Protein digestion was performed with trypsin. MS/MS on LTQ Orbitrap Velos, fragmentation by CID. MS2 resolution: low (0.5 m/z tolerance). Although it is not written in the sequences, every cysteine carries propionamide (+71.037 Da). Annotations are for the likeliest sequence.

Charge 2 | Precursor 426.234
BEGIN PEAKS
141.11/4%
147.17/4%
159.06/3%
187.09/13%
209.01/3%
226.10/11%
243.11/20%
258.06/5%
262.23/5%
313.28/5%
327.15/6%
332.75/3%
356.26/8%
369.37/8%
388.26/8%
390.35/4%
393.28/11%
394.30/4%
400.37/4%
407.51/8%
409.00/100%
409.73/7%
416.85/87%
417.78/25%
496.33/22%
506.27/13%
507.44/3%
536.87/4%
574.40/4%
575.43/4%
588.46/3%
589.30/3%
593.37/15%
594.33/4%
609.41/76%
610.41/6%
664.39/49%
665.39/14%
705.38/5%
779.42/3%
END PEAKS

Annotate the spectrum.
y1 at 147.17 | y4 at 496.33 | y5 at 609.41 | y6^2 at 369.37 | b2 at 243.11 | b3 at 356.26 | b6 at 705.38 | b2-NH3 at 226.10 | b5-H2O at 588.46 | p-H2O^2 at 416.85 | y5 iso1 at 610.41

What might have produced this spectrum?
NQLSYVK
Reliability: 0.95

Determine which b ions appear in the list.
b2, b3 and b6.

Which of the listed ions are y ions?
y1, y4, y5 and y6.

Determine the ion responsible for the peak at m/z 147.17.
m/z 147.17 corresponds to y1, i.e. the last residue (K), charge 1+.